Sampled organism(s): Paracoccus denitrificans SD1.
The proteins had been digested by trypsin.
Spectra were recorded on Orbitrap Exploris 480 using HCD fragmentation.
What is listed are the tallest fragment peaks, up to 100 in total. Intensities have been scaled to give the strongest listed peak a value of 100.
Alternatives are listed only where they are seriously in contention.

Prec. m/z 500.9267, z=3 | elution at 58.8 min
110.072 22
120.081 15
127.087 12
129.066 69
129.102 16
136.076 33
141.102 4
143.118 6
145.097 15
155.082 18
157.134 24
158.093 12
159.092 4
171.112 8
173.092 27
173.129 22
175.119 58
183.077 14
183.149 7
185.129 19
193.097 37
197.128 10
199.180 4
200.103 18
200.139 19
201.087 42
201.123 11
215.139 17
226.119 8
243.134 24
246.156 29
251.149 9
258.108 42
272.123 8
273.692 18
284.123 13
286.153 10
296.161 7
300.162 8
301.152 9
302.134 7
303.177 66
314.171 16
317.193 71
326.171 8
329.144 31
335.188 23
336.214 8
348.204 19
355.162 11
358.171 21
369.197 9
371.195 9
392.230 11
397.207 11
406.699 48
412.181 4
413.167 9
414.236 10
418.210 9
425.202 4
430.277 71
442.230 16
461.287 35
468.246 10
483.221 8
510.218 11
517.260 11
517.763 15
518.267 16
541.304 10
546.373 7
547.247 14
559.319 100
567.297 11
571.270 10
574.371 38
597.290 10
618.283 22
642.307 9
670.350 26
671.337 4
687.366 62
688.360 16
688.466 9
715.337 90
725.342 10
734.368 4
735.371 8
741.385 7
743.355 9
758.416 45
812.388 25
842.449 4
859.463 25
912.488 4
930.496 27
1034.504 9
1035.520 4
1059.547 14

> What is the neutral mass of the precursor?
From (m/z − 1.00728) × 3 we get 1499.758 Da.

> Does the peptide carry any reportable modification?
Negative.

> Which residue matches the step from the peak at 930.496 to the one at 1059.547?
Gap of 129.051 observed, consistent with residue mass 129.043 for glutamate (E).

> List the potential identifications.
GAEALEATAQEIAAR (almost certain, 99%)

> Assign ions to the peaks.
y1 175.12
y2 246.16
y3 317.19
y4 430.28
y5 559.32
y7 758.42
y8 859.46
y9 930.50
y10 1059.55
b2 129.07
b3 258.11
b4 329.14
b5 442.23
b6 571.27
b7 642.31
b8 743.36
y1-NH3 158.09
y5-H2O 541.30
y6-NH3 670.35
y6-H2O++ 335.19
y7-NH3 741.39
y7-NH3++ 371.20
y9-H2O 912.49
b8-H2O 725.34
a4 301.15
a5 414.24
internal AT-CO 145.10
internal AT-H2O 155.08
internal AL-CO 157.13
internal AT 173.09
internal AE-H2O 183.08
internal AL 185.13
internal AQ 200.10
internal AE 201.09
internal LE-CO 215.14
internal LE 243.13
internal AEA 272.12
internal EAT-H2O 284.12
internal EAL-H2O 296.16
internal EAT 302.13
internal EAL 314.17

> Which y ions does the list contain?
y1, y2, y3, y4, y5, y7, y8, y9 and y10.

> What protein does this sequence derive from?
Short-chain dehydrogenase/reductase SDR (Pden_2349, A1B4J5), residues 40 to 54.